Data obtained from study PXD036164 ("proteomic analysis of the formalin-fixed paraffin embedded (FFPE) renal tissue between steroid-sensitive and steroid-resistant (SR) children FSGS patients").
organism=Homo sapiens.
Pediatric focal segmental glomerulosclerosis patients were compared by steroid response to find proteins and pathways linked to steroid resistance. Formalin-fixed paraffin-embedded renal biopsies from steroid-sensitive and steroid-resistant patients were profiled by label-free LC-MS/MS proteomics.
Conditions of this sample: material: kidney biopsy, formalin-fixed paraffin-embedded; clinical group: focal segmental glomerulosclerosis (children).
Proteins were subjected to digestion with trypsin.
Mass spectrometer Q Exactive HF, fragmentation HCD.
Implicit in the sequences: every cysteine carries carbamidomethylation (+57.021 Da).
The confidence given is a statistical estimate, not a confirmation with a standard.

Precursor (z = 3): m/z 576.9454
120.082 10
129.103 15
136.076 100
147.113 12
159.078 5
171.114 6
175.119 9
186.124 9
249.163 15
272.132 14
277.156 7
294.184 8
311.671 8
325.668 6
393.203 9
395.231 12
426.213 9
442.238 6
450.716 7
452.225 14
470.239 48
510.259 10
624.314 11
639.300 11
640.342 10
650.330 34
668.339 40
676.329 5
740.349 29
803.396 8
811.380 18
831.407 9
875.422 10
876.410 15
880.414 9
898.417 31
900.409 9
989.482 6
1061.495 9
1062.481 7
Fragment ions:
* 120.082 = imm F
* 129.103 = y1-H2O+
* 136.076 = imm Y
* 147.113 = y1+
* 159.078 = internal SA
* 272.132 = b2+
* 277.156 = y2-NH3+
* 294.184 = y2+
* 325.668 = b6-H2O++
* 395.231 = y3+
* 450.716 = b8-H2O++
* 452.225 = b4-H2O+
* 470.239 = b4+
* 510.259 = y4+
* 639.300 = y5+
* 640.342 = a6+
* 650.330 = b6-H2O+
* 668.339 = b6+
* 740.349 = y6+
* 811.380 = y7+
* 831.407 = b7+
* 880.414 = y8-H2O+
* 898.417 = y8+
* 989.482 = b9+
* 1061.495 = y9+
Leading candidate: RDPTPTYSATEDTFK [99%]
Modifications: none; Monoisotopic mass: 1727.8002 Da; Bond coverage: 11 of 14; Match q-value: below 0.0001; Neutral mass: 1727.814 Da